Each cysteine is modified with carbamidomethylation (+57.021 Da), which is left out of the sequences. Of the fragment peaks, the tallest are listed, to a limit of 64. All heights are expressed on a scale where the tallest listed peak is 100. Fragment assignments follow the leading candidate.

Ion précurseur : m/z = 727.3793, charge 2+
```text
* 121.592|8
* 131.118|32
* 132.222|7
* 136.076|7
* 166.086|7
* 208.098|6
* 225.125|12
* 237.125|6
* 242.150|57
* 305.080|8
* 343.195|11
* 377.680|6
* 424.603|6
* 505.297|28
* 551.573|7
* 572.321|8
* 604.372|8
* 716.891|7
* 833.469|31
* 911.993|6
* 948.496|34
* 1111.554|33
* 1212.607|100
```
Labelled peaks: y5 at 505.297, y6 +V at 604.372, y9 +GTA at 833.469, y10 +D at 948.496, y11 +Y at 1111.554, y12 +T at 1212.607, b2 +IQ at 242.150, b3 +T at 343.195, b2-NH3 at 225.125, Imm-Y at 136.076
Candidates, best first: {"IQTYDGTAVSALSK": 0.90}
Mods: none | Molecular formula: C63H104N16O23 | Error: -1.4 ppm | Share of listed intensity explained: 74% | Bonds covered: 6 of 13 | Protein: DNA-directed RNA polymerase RBP11-like dimerisation domain-containing protein (BJF96_g1618, A0A2J8CDF9) | Location: 106-119

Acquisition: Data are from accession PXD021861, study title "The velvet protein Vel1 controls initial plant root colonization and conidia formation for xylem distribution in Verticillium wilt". The sample is from Verticillium dahliae JR2. The protein sample was treated with trypsin for digestion. The instrument used was Q Exactive HF. The software merged each recognised isotope cluster into one peak at charge 1.